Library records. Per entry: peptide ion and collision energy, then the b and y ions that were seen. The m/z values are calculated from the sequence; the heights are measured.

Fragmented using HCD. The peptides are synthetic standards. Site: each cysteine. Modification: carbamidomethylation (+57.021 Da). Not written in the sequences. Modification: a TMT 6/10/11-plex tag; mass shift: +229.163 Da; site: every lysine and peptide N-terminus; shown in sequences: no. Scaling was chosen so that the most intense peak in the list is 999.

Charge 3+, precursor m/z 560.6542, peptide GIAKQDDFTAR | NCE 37
175.119 290 y1+
246.156 40 y2+
287.192 80 b1+
347.204 30 y3+
400.276 90 b2+
414.789 120 b4++
471.313 70 b3+
478.818 80 b5++
494.272 529 y4+
536.332 330 b6++
593.845 999 b7++
605.325 30 y8++
609.299 300 y5+
640.843 90 y9++
667.379 220 b8++
697.385 40 y10++
717.903 180 b9++
724.326 60 y6+
753.422 180 b10++
852.385 70 y7+
1209.642 10 y8+
1280.680 10 y9+

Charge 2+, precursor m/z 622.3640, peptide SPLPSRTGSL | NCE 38
132.102 60 y1+
219.134 130 y2+
276.155 20 y3+
317.202 999 b1+
359.198 30 y7++
377.203 20 y4+
414.255 20 b2+
434.266 170 b6++
484.790 20 b7++
513.301 50 b8++
527.339 719 b3+
533.304 30 y5+
556.817 150 b9++
620.336 20 y6+
711.424 100 b5+
717.389 300 y7+
830.473 50 y8+
927.526 659 y9+

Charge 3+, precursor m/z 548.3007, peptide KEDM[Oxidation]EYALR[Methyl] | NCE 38
189.135 490 y1+
294.218 50 b1++
302.219 30 y2+
358.739 90 b2++
373.256 70 y3+
416.252 999 b3++
489.770 20 b4++
536.319 110 y4+
554.291 120 b5++
635.823 100 b6++
665.362 70 y5+
671.342 160 b7++
727.884 40 b8++
812.397 60 y6+

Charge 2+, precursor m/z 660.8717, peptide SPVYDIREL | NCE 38
317.202 310 b1+
417.246 210 y3+
513.323 130 b3+
530.330 999 y4+
530.803 70 b7++
595.324 20 b8++
645.357 20 y5+
676.387 60 b4+
791.414 619 b5+
808.420 20 y6+
904.498 20 b6+
907.488 20 y7+
1004.541 130 y8+